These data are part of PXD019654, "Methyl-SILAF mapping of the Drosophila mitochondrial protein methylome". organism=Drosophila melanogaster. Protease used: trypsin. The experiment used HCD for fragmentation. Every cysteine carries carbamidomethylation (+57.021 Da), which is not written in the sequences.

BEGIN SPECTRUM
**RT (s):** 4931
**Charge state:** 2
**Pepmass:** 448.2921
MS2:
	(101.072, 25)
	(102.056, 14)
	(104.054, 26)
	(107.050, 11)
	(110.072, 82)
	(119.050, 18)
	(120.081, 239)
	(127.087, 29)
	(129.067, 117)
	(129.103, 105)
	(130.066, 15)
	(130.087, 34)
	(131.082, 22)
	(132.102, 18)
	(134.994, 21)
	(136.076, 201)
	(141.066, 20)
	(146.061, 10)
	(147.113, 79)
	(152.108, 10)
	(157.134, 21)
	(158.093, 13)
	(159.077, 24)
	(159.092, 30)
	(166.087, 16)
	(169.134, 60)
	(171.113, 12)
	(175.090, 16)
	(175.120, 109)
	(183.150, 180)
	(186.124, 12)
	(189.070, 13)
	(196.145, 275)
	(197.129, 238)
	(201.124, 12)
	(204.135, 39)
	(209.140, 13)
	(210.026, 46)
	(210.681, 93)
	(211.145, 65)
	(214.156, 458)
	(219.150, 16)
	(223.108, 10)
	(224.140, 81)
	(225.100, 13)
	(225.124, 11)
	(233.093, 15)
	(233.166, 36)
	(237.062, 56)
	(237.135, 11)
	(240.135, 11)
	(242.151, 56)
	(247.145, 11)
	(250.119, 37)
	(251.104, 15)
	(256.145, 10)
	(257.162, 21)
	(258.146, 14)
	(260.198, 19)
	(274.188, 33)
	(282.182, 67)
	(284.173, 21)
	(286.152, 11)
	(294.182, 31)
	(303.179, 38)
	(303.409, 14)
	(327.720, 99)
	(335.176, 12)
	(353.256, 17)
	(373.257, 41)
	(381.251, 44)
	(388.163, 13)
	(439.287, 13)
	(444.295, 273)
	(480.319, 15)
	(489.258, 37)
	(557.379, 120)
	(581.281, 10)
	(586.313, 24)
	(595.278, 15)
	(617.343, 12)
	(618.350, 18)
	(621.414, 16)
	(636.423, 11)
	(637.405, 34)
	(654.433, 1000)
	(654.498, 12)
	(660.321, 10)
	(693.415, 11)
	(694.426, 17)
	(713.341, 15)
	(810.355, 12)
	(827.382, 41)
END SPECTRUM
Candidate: QIPIAVVR
Conf.: near certain, 99%
Chemical formula: C41H74N12O10; Monoisotopic mass: 894.5651 Da; Mass error: +5.1 ppm; Share of listed intensity explained: 51%; Backbone bonds with an ion: 6 of 7; Taxon: Drosophila melanogaster; Residues the ladder does not order: Q1-I2
Assignments:
mz,ion
175.120,y1
274.188,y2
373.257,y3
444.295,y4
557.379,y5
654.433,y6
327.720,y6^2
242.151,b2
158.093,y1-17
257.162,y2-17
637.405,y6-17
224.140,b2-18
225.124,b2-17
101.072,a1
214.156,a2
439.287,precursor-18^2
171.113,AV internal
183.150,IP-28 internal
211.145,IP internal
282.182,PIA internal
381.251,PIAV internal
480.319,PIAVV internal